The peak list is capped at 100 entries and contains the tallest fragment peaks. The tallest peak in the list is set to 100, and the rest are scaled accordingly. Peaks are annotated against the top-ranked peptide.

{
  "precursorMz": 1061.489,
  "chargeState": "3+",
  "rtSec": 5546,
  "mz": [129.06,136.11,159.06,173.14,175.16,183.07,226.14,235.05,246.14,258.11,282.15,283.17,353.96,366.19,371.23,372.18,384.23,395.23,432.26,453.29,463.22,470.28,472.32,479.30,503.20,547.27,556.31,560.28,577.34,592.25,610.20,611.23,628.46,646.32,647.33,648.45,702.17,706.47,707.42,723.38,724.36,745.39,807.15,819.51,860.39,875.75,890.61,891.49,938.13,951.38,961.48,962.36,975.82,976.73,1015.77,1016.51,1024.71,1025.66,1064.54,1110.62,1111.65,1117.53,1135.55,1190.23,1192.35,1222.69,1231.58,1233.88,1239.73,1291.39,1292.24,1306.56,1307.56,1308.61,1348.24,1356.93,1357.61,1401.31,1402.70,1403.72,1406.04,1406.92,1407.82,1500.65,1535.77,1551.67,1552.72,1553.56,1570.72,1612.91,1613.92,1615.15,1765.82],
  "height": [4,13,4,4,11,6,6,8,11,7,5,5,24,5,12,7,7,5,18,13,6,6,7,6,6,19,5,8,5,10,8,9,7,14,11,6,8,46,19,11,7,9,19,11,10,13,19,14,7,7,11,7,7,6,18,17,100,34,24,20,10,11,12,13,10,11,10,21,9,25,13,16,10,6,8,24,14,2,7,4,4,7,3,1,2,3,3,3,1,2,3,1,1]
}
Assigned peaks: imm(Y) 136.11, y1 175.16, b2 235.05, y2 246.14, y4 432.26, b4 463.22, y5 547.27, b5 592.25, y6 646.32, b6 723.38, y7 745.39, y8 860.39, y9 961.48, y9 iso1 962.36, y18++ 975.82, y19++ 1024.71, y10 1064.54, b10-H2O 1117.53, b10 1135.55, y12 1306.56, y12 iso1 1307.56, y14 1551.67, y14 iso1 1552.72, y16 1765.82
Interpretation: YALDEMPTTLPQGTINMNQCTDVVDGEAR (secure, 99%)
Intensity explained: 34%; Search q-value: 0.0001; Neutral mass: 3181.445 Da; Residues whose order the peaks leave open: Y1-A2, L3-D4, P7-L10, Q12-G13, T14-I15, N16-M17, N18-Q19, G26-E27

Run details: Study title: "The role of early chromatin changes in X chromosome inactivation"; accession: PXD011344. Organism: Mus musculus. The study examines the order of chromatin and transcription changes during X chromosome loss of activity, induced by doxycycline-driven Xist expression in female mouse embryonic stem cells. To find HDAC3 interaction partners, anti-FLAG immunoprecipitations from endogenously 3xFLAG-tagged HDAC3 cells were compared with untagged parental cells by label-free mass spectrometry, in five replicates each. The sample: strain: TX1072 female embryonic stem cell line or derived clone; material: embryonic stem cell nuclear extract; extract: anti-FLAG immunoprecipitation, on-bead digest. Peptides were produced with trypsin as the protease. Spectra were recorded on Orbitrap Fusion using HCD fragmentation. Fragment tolerance: 0.5 m/z.